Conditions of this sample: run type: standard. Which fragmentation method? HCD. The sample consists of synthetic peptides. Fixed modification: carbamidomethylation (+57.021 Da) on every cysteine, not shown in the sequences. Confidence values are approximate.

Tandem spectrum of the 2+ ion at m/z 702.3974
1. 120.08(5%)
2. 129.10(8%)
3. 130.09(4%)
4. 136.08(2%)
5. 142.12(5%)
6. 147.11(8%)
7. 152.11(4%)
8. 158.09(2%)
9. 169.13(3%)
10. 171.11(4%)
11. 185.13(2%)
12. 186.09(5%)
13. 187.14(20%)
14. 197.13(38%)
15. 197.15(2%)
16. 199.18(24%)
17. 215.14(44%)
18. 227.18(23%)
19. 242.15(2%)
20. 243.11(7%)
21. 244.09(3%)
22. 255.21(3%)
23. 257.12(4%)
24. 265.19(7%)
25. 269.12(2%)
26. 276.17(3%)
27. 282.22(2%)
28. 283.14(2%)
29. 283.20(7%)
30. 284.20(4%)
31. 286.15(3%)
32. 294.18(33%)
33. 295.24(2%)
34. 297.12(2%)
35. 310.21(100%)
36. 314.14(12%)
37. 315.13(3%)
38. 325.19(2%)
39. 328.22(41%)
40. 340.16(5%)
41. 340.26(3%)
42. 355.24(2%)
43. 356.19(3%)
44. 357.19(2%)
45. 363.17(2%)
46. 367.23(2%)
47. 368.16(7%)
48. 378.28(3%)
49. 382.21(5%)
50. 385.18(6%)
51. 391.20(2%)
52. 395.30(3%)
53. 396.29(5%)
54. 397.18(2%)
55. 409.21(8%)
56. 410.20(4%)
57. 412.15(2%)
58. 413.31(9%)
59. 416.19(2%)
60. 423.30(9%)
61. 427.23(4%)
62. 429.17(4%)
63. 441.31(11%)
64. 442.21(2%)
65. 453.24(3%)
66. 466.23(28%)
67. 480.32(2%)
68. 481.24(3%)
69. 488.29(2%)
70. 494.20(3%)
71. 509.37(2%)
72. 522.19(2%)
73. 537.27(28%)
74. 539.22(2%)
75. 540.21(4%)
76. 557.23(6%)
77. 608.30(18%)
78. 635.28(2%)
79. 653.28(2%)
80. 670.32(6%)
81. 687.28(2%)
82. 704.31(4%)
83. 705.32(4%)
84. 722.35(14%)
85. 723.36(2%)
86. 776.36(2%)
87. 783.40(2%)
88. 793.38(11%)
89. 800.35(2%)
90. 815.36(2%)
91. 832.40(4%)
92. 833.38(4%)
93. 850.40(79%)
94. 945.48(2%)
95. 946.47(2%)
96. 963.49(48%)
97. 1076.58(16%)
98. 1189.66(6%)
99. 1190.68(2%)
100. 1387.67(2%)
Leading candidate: LTLLLGANAAGDFK
Probability: 99%
Monoisotopic mass: 1402.7820 Da | Intensity explained: 81% | Order not shown by the fragments: L1-T2
Peak annotations: [(147.11, "y(1)"), (294.18, "y(2)"), (409.21, "y(3)"), (466.23, "y(4)"), (537.27, "y(5)"), (608.30, "y(6)"), (722.35, "y(7)"), (793.38, "y(8)"), (850.40, "y(9)"), (963.49, "y(10)"), (1076.58, "y(11)"), (1189.66, "y(12)"), (215.14, "b(2)"), (328.22, "b(3)"), (441.31, "b(4)"), (129.10, "y(1)-18"), (130.09, "y(1)-17"), (276.17, "y(2)-18"), (391.20, "y(3)-18"), (705.32, "y(7)-17"), (776.36, "y(8)-17"), (832.40, "y(9)-18"), (833.38, "y(9)-17"), (945.48, "y(10)-18"), (197.13, "b(2)-18"), (310.21, "b(3)-18"), (423.30, "b(4)-18"), (187.14, "a(2)"), (413.31, "a(4)"), (158.09, "int AN-28"), (171.11, "int LG"), (186.09, "int AN"), (199.18, "int LL-28"), (227.18, "int LL"), (242.15, "int LGA"), (243.11, "int GAN"), (244.09, "int AGD"), (257.12, "int ANA"), (284.20, "int LLG"), (314.14, "int GANA"), (315.13, "int AAGD"), (340.26, "int LLL"), (355.24, "int LLGA"), (356.19, "int LGAN"), (120.08, "imm(F)")]